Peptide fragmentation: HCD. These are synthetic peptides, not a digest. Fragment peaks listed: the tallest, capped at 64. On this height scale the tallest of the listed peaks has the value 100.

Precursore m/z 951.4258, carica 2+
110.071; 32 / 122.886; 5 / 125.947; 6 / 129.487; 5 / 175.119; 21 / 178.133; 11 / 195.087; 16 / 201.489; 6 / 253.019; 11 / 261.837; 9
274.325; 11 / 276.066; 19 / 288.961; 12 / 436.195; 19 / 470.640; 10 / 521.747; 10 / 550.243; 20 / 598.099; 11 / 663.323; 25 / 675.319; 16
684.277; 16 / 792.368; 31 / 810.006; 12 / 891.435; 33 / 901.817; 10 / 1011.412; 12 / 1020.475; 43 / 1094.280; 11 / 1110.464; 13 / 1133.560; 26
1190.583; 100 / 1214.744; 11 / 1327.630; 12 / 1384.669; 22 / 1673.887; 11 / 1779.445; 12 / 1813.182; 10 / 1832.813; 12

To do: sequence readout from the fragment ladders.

Precursor m/z 951.4258, charge 2+, neutral mass 1900.837 Da.

y ladder as read from the C-terminus, with water plus a proton (19.018) as the base:
y1 175.119: +156.101 = R
y3 436.195: +261.076 = perhaps C(+57.02) + T, or M(+15.99) + N (order unknown)
y4 550.243: +114.048 = N
y5 663.323: +113.080 = L/I
y6 792.368: +129.045 = E
y7 891.435: +99.067 = V
y8 1020.475: +129.040 = E
y9 1133.560: +113.085 = L/I
y10 1190.583: +57.023 = G
y11 1327.630: +137.047 = H
y12 1384.669: +57.039 = G
The gap from the last y ion to the whole peptide (MH+) is 517.18, which corresponds to a stretch of undetermined residues

Putting the steps together: <gap 517.18>GHGLEVELN<gap 261.076>R. This is not a full sequence. Each L may be isoleucine.

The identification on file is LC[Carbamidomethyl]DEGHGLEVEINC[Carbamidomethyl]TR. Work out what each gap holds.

517.18 Da is LC[Carbamidomethyl]DE, whose residues add up to 517.184.
261.076 Da is C[Carbamidomethyl]T, whose residues add up to 261.078.
Calculated mass 1900.841 Da; observed 1900.837 Da.

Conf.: high
Matched peaks: imm. H (110.071); y1+ (175.119); GH internal (195.087); C[Carbamidomethyl]D internal (276.066); y3+ (436.195); y4+ (550.243); y5+ (663.323); y6+ (792.368); y7+ (891.435); b9+ (1011.412); y8+ (1020.475); y9+ (1133.560); y10+ (1190.583); y11+ (1327.630); y12+ (1384.669)